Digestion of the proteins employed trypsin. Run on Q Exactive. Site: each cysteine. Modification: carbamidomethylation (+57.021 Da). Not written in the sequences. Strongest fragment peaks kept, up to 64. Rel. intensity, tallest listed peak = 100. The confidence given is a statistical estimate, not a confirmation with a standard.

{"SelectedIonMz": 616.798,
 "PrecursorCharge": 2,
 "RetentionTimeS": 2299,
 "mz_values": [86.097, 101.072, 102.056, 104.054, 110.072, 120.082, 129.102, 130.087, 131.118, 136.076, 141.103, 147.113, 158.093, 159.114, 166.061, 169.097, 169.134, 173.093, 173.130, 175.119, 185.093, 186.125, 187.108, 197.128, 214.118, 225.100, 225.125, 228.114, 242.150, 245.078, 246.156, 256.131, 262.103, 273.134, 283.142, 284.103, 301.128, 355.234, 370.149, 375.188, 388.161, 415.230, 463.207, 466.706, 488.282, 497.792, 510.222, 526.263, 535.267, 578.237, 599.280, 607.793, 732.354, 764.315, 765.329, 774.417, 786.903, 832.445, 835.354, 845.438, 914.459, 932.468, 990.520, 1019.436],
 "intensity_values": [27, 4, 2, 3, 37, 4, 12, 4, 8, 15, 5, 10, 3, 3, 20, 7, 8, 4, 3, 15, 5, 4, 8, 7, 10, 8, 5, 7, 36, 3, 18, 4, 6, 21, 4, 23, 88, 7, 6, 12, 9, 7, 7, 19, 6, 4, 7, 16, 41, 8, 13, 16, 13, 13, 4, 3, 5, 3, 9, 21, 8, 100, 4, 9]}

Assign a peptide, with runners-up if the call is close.
* YHSLDELEAR [0.99]

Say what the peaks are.
| m/z | ion |
|---|---|
| 86.097 | imm L/I |
| 102.056 | imm E |
| 110.072 | imm H |
| 136.076 | imm Y |
| 158.093 | y1-17 |
| 175.119 | y1 |
| 225.100 | int HS |
| 245.078 | int DE |
| 246.156 | y2 |
| 273.134 | a2 |
| 301.128 | b2 |
| 370.149 | b3-18 |
| 388.161 | b3 |
| 488.282 | y4 |
| 526.263 | y9-18^2 |
| 535.267 | y9^2 |
| 607.793 | p-18^2 |
| 732.354 | y6 |
| 845.438 | y7 |
| 914.459 | y8-18 |
| 932.468 | y8 |

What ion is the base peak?
The signal at m/z 932.468 corresponds to y8, namely the last 8 residues (SLDELEAR), charge 1+.